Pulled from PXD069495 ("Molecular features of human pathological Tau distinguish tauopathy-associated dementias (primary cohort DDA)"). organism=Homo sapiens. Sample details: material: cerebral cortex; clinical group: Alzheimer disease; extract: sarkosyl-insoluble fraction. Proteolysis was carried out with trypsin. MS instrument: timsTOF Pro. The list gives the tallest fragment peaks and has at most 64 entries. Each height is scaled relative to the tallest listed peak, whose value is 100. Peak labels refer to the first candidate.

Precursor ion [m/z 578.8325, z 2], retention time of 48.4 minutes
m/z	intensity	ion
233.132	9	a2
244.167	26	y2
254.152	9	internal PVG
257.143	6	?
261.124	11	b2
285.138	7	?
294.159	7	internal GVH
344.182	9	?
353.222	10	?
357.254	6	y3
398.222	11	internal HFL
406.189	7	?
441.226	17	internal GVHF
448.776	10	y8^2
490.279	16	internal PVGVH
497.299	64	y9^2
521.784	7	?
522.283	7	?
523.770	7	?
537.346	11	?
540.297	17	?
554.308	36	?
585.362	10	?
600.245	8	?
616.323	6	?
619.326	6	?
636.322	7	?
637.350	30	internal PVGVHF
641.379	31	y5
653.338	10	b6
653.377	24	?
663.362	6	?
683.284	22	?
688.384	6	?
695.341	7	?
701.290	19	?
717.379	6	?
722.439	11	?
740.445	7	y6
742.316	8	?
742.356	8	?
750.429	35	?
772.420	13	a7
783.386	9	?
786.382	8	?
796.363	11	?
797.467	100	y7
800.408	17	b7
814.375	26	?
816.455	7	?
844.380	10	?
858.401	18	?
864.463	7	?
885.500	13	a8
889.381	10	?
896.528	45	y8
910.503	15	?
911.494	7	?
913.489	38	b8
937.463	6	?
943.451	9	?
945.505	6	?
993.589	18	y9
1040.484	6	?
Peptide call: YPVGVHFLPK
Match confidence: firm
Modified residues: none
Elemental formula: C58H85N13O12
Calculated mass: 1155.6441 Da
Precursor mass error: +5.5 ppm
Backbone bonds with an ion: 8 of 9
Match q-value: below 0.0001
Species: Homo sapiens